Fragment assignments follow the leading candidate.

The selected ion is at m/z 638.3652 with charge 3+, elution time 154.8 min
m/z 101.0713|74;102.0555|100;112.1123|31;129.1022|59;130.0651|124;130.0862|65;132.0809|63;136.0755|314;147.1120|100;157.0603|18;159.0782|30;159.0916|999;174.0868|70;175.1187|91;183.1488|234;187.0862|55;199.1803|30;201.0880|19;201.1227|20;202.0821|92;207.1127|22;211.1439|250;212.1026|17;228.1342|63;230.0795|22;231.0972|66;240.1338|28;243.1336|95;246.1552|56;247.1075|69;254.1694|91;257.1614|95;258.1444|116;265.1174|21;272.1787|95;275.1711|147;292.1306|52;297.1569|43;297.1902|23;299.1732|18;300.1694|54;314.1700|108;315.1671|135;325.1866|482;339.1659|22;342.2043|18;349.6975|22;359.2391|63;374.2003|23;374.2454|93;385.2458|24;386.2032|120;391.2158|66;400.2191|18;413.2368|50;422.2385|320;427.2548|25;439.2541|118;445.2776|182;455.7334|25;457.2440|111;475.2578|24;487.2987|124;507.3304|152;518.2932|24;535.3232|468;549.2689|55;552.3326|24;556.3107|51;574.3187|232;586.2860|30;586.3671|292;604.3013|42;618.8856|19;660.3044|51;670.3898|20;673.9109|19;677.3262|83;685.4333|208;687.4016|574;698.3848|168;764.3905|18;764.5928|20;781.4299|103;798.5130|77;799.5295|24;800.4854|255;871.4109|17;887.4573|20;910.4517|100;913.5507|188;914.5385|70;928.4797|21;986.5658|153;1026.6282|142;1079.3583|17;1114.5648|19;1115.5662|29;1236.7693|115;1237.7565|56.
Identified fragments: 175.1187 (y1 +R), 246.1552 (y2 +A), 359.2391 (y3 +L), 487.2987 (y4 +Q), 586.3671 (y5 +V), 685.4333 (y6 +V), 798.5130 (y7 +L), 913.5507 (y8 +D), 1026.6282 (y9 +L), 1236.7693 (y11 +PL), 618.8856 (y11 2+), 202.0821 (b2 +NS), 315.1671 (b3 +L), 386.2032 (b4 +A), 549.2689 (b5 +Y), 677.3262 (b6 +Q), 887.4573 (b8 +PL), 1115.5662 (b10 +LD), 673.9109 (y12-H2O 2+), 297.1569 (b3-H2O), 660.3044 (b6-NH3), 174.0868 (a2), 342.2043 (internal LLD), 427.2548 (internal DLVV), 439.2541 (internal PLLD), 101.0713 (imm(Q)), 136.0755 (imm(Y))
Candidates:
#1 NSLAYQPLLDLVVQLAR - 0.99
Formula: C87H145N23O25; Calculated monoisotopic mass: 1912.0782 Da; Mass error: -2.3 ppm; Share of listed intensity explained: 26%

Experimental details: Sample species: Mus musculus. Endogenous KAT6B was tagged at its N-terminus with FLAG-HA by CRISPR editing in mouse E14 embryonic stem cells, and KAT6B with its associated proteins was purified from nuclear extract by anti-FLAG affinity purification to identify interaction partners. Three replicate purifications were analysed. The sample: strain: E14 embryonic stem cells; material: nuclear extract; genotype: endogenous N-terminal FLAG-HA-tagged Kat6b; treatment: FLAG affinity purification, bait KAT6B; extract: anti-FLAG pull-down eluate, in-gel trypsin digest. The proteins had been digested by trypsin. The instrument in this experiment was Orbitrap Fusion Lumos; ions were fragmented by HCD.